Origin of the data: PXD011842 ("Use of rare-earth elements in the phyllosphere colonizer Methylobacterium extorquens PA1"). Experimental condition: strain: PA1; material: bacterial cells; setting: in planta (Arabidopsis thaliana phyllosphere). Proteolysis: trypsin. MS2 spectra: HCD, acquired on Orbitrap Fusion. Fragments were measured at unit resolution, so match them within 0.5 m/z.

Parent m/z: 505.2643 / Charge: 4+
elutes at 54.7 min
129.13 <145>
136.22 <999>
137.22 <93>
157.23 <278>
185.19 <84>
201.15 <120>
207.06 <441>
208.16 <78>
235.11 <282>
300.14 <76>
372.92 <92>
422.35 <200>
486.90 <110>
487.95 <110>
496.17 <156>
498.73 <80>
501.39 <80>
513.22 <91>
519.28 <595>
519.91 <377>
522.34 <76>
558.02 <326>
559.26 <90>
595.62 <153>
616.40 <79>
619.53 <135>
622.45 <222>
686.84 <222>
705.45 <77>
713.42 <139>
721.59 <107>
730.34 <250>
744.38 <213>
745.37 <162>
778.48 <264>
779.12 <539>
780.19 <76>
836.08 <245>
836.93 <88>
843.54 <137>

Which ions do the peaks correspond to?
y(4): 501.39
y(6): 744.38
y(6)(2+): 372.92
y(7): 843.54
y(7)(2+): 422.35
y(9)(2+): 522.34
y(11)(2+): 622.45
y(12)(2+): 686.84
y(13)(2+): 730.34
y(14)(2+): 778.48
y(14)(3+): 519.28
y(15)(2+): 836.08
y(15)(3+): 558.02
y(16)(3+): 595.62
b(2): 235.11
y(1)-18: 129.13
a(2): 207.06
y(8)(2+) or y(13)(3+): 486.90
immonium Y: 136.22

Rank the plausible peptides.
YAIDPSKAEAEVGWRPTK
ID confidence: very strong, 99%

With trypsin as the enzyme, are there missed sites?
The missed-cleavage count is 1, with no cut after K7.

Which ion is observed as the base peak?
m/z: 136.22 | Ion: immonium Y | Description: the immonium ion of tyrosine

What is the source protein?
dTDP-glucose 4,6-dehydratase (rfbB, A0AAX3WLK1), residues 295 to 312; it is shared, with other genes numbering 2.

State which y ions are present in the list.
y4, y6, y7, y9, y11, y12, y13, y14, y15 and y16.